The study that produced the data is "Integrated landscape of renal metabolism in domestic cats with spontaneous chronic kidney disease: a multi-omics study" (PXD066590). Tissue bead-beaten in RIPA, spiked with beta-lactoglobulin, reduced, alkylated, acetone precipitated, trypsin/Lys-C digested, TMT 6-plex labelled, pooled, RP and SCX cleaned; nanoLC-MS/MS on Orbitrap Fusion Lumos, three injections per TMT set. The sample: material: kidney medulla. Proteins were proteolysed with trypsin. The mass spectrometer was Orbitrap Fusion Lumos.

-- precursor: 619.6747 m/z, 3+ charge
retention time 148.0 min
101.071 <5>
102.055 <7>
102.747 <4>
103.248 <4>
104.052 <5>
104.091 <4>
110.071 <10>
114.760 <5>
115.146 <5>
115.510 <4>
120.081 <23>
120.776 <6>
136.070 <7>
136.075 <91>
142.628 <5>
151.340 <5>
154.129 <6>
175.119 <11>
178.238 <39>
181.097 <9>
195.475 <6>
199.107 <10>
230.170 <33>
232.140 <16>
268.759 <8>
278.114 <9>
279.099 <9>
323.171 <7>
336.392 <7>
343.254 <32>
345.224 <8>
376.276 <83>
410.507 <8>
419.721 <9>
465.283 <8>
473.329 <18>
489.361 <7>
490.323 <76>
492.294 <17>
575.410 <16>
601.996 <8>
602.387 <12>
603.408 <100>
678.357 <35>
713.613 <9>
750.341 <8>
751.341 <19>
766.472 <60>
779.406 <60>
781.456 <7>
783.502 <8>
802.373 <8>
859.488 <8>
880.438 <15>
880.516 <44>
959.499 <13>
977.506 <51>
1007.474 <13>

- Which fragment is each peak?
  y1 at 175.119; y2 at 232.140; y3 at 345.224; y4 at 492.294; y6 at 678.357; y7 at 779.406; y9 at 977.506; b1 at 343.254; b2 at 490.323; b3 at 603.408; b4 at 766.472; b5 at 880.516; y9-H2O at 959.499; a3 at 575.410; PT-H2O internal at 181.097; PT internal at 199.107; YN internal at 278.114; imm(E) at 102.055; imm(F) at 120.081; imm(Y) at 136.075; cleaved tag at 230.170

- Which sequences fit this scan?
  (tmt)-LFIYNPTTGEFLGR (prob. 99%)

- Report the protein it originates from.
  Sodium/potassium-transporting ATPase subunit beta-3 (FGF2, A0ABI7XL41), residues 169 to 182.

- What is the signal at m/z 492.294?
  m/z 492.294 corresponds to y4, i.e. the last 4 residues (FLGR), charge 1+.

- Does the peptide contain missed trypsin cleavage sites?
  Zero.

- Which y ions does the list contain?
  y1, y2, y3, y4, y6, y7 and y9.